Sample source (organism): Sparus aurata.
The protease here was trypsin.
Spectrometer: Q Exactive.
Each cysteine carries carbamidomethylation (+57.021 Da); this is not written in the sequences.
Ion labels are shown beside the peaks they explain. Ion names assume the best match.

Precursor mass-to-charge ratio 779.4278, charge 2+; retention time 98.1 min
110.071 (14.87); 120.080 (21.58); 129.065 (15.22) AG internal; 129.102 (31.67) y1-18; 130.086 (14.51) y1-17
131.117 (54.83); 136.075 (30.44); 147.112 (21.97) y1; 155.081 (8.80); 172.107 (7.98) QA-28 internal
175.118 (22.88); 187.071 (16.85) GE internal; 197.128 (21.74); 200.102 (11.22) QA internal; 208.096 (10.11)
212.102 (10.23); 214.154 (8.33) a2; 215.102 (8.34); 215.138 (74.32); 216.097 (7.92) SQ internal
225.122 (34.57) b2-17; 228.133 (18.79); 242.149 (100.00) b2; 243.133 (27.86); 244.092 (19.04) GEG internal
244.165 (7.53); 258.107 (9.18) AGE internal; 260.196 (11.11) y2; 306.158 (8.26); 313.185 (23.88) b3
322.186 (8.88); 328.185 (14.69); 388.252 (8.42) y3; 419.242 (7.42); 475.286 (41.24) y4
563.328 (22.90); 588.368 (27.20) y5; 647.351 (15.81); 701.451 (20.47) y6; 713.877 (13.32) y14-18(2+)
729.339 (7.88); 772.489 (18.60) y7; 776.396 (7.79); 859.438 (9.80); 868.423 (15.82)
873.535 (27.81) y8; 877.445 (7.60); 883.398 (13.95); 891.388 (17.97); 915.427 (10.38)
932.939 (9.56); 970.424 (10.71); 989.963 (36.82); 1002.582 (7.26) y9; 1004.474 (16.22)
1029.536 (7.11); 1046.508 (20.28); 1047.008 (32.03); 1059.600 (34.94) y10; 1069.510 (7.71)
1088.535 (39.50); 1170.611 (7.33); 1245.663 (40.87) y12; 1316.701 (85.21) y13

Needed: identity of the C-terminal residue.
K, that is, lysine.

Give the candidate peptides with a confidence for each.
IQAGEGETALLSQLK
Match confidence: very strong
Looks chimeric with: EIINENYRVDPNTEVEIMR, charge 3, m/z 778.72; its peaks: y1 at 175.118, b2 at 243.133, y2 at 306.158, y3 at 419.242, y5 at 647.351, y6 at 776.396, y7 at 877.445, y9 at 1088.535